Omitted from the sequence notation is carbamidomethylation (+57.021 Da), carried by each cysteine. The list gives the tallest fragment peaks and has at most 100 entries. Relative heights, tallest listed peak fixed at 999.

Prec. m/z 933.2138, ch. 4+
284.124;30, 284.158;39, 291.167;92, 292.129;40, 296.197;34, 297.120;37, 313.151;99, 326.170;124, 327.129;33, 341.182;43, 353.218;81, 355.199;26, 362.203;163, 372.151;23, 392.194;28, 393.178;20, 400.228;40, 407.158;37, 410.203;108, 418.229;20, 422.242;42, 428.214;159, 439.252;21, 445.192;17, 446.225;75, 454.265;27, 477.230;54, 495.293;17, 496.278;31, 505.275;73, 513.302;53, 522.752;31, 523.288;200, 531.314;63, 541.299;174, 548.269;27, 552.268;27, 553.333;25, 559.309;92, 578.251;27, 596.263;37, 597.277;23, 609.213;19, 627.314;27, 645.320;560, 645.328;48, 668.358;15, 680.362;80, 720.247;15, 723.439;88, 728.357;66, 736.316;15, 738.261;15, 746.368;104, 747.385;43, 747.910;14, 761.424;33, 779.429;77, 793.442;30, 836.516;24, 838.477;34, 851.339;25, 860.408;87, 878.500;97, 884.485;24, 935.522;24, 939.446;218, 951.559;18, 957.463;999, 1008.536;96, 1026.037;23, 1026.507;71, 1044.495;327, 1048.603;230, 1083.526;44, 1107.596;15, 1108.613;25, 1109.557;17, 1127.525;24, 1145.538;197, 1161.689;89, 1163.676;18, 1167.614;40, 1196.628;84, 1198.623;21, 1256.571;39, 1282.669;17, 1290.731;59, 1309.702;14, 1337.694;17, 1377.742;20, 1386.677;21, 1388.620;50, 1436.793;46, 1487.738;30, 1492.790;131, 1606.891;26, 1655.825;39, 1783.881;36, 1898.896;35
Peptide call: IGSTSIPIDPEKVVGIIESDYQDQTSPNTPADAGSK (99%)
Precursor error: -0.2 ppm
Backbone bonds with an ion: 15 of 35
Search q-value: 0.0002
Taxon: Verticillium dahliae
Residues the ladder does not order: I1-S5, P7-V14, G15-I16, I17-Q22, D23-Q24, G34-K36
Fragment ions: 291.167 (y3) | 362.203 (y4) | 477.230 (y5) | 548.269 (y6) | 645.320 (y7) | 746.368 (y8) | 860.408 (y9) | 957.463 (y10) | 1044.495 (y11) | 522.752 (y11++) | 1145.538 (y12) | 1388.620 (y14) | 446.225 (b5) | 559.309 (b6) | 1436.793 (b14) | 1606.891 (b16) | 627.314 (y7-H2O) | 728.357 (y8-H2O) | 939.446 (y10-H2O) | 1127.525 (y12-H2O) | 1256.571 (y13-NH3) | 341.182 (b4-H2O) | 428.214 (b5-H2O) | 541.299 (b6-H2O) | 418.229 (a5) | 531.314 (a6) | 284.124 (PAD internal) | 292.129 (YQ internal) | 313.151 (PNT internal) | 326.170 (PID internal) | 355.199 (PEK internal) | 372.151 (QDQ internal) | 407.158 (DYQ internal) | 410.203 (PNTP internal) | 439.252 (IPID internal) | 445.192 (IESD internal) | 454.265 (PEKV internal) | 552.268 (PIDPE internal) | 553.333 (PEKVV internal) | 680.362 (PIDPEK internal)

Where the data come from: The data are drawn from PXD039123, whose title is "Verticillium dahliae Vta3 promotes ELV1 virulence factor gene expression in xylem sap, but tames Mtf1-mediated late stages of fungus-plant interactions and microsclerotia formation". Origin (species): Verticillium dahliae JR2. Conditions of this sample: strain: JR2; material: mycelium; medium: potato dextrose medium; time: 5 days growth; extract: GFP-Trap pull-down eluate. Digestion protease: trypsin. Acquisition instrument: Q Exactive HF. The peak lists were processed by MaxQuant, which moves fragments of known charge to their 1+ m/z.